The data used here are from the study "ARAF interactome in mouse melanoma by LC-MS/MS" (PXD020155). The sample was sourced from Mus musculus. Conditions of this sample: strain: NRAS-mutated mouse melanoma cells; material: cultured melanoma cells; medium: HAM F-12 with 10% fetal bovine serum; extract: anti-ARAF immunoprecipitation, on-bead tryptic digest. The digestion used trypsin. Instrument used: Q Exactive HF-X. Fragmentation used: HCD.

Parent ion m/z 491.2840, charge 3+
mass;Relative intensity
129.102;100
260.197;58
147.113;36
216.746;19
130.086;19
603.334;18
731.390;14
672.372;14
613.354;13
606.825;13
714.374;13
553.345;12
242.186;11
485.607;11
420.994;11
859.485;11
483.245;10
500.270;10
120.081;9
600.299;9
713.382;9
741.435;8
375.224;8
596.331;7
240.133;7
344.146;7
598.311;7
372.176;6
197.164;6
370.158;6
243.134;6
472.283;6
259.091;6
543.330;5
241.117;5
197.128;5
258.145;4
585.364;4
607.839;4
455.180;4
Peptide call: KEELLKQLDDLK [near certain, 99%]
PTMs: none
Elemental formula: C65H114N16O22
Theoretical neutral mass: 1470.8294 Da
Mass error: +0.6 ppm
Order not shown by the fragments: L8-D9
Fragment matches:
mz,ion
129.102,y(1)-18
260.197,y(2)
147.113,y(1)
130.086,y(1)-17
603.334,y(5)
731.390,y(6)
672.372,y(11)(2+)
613.354,b(5)
606.825,b(10)(2+)
242.186,y(2)-18
485.607,parent-17(3+)
859.485,y(7)
483.245,b(4)-17
500.270,b(4)
713.382,y(6)-18
375.224,y(3)
596.331,b(5)-17
240.133,b(2)-18
344.146,int LDD
598.311,b(10)-17(2+)
372.176,int EEL
370.158,b(3)-17
243.134,int EL
259.091,int EE
543.330,y(9)(2+)
241.117,b(2)-17
258.145,b(2)